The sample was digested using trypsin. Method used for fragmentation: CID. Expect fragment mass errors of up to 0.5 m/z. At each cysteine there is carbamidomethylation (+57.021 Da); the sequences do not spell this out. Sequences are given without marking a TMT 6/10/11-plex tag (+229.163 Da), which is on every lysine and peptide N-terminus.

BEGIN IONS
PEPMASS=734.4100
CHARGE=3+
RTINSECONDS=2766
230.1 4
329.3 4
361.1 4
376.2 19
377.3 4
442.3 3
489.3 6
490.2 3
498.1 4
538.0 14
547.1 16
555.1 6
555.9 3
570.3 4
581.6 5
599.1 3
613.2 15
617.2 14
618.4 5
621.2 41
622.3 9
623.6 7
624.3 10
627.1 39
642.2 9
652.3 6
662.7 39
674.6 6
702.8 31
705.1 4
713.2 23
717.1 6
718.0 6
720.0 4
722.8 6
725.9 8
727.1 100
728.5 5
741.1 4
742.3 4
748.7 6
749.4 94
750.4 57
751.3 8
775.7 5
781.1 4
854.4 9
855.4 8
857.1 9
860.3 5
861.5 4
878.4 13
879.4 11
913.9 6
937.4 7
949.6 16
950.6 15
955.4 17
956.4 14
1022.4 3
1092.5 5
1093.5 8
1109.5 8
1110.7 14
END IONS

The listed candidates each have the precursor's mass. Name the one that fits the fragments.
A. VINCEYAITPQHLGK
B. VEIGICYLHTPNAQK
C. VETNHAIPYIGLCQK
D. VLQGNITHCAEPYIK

Option D.

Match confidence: confident
What each peak is: {"329.3": "b1", "376.2": "y1", "377.3": "y1 isotope", "442.3": "b2", "489.3": "y2", "538.0": "b8-H2O 2+", "547.1": "b8 2+", "555.1": "y7 2+", "570.3": "b3", "624.3": "y8 2+", "627.1": "b9 2+", "652.3": "y3", "662.7": "b10 2+", "727.1": "b11 2+", "749.4": "y4", "750.4": "y4 isotope", "854.4": "b6", "857.1": "b13 2+", "860.3": "y5-H2O", "878.4": "y5", "949.6": "y6", "955.4": "b7", "1109.5": "y7"}